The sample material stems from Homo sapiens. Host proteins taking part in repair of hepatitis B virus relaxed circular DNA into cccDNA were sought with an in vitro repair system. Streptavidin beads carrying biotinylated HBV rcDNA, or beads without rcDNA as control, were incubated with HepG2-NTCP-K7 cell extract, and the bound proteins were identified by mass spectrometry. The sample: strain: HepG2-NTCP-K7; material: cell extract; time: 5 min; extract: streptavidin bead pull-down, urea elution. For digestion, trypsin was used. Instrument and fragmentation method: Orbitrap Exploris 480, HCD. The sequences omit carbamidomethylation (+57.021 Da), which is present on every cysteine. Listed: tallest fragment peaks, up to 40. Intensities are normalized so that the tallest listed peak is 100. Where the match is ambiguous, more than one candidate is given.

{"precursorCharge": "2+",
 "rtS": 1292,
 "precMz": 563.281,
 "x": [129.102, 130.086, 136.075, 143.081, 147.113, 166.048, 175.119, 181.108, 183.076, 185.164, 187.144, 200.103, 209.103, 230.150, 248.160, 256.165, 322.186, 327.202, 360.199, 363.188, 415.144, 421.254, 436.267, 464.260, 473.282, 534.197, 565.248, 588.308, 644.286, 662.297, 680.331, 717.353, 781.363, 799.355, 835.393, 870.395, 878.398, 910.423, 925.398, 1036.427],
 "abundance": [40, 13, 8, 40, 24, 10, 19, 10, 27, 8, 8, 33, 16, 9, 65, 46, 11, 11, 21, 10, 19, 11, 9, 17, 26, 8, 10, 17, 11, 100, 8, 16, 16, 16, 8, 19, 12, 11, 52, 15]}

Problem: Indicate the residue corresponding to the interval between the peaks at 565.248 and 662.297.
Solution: gap=97.049; residue=proline (P); residue mass=97.053

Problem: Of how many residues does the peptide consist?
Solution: 10 amino acid residues.

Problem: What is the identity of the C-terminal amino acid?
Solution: K, lysine.

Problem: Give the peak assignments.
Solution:
y1 +K	147.113
y2 +T	248.160
y3 +D	363.188
y5 +SD	565.248
y6 +P	662.297
y7 +H	799.355
y8 +A	870.395
b1 +[+43.0058]-V	143.081
b2 +L	256.165
b3 +A	327.202
b4 +H	464.260
b8	878.398
y1-H2O	129.102
y1-NH3	130.086
y2-H2O	230.150
y6-H2O	644.286
a4	436.267
internal-AH-CO	181.108
internal-AH	209.103
internal-LAH	322.186
internal-PSDD	415.144

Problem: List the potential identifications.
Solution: [+43.0058]-VLAHPSDDTK
Probability: 90%

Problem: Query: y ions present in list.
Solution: y1, y2, y3, y5, y6, y7 and y8.